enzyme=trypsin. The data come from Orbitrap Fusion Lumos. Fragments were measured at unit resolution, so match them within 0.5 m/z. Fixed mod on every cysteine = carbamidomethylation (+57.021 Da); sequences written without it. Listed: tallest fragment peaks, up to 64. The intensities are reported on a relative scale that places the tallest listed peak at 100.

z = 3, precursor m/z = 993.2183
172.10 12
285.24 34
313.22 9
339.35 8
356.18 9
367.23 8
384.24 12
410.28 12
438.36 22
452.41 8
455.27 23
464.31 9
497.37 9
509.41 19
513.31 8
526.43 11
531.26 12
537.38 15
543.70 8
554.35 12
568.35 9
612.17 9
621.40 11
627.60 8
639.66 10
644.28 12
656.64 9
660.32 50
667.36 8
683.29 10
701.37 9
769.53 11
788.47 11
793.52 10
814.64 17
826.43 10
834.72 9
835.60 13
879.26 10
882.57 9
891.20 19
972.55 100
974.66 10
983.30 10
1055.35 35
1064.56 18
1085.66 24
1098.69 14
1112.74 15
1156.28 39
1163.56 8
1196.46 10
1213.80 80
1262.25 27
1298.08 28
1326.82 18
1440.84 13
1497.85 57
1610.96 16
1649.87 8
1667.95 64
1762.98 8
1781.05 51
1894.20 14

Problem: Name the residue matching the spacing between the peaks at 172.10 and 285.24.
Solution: gap=113.14; residue=leucine or isoleucine (L/I); residue mass=113.08

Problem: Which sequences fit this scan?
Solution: GNLVAVISDGSAILGLGNLGALPSKPVMEGK 0.99

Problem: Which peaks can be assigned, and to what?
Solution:
| m/z | ion |
|---|---|
| 464.31 | y4 |
| 660.32 | y6 |
| 788.47 | y7 |
| 972.55 | y9 |
| 1085.66 | y10 |
| 1213.80 | y12 |
| 1326.82 | y13 |
| 1440.84 | y14 |
| 1497.85 | y15 |
| 1610.96 | y16 |
| 1667.95 | y17 |
| 834.72 | y17(2+) |
| 1781.05 | y18 |
| 891.20 | y18(2+) |
| 1894.20 | y19 |
| 983.30 | y20(2+) |
| 1055.35 | y22(2+) |
| 1112.74 | y23(2+) |
| 1156.28 | y24(2+) |
| 1262.25 | y26(2+) |
| 1298.08 | y27(2+) |
| 172.10 | b2 |
| 285.24 | b3 |
| 384.24 | b4 |
| 455.27 | b5 |
| 554.35 | b6 |
| 667.36 | b7 |
| 769.53 | b17(2+) |
| 826.43 | b18(2+) |
| 367.23 | b4-NH3 |
| 537.38 | b6-NH3 |
| 526.43 | a6 |
| 438.36 | y8(2+) or b5-NH3 |

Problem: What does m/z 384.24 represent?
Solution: The m/z 384.24 peak is b4, meaning the first 4 residues (GNLV), charge 1+.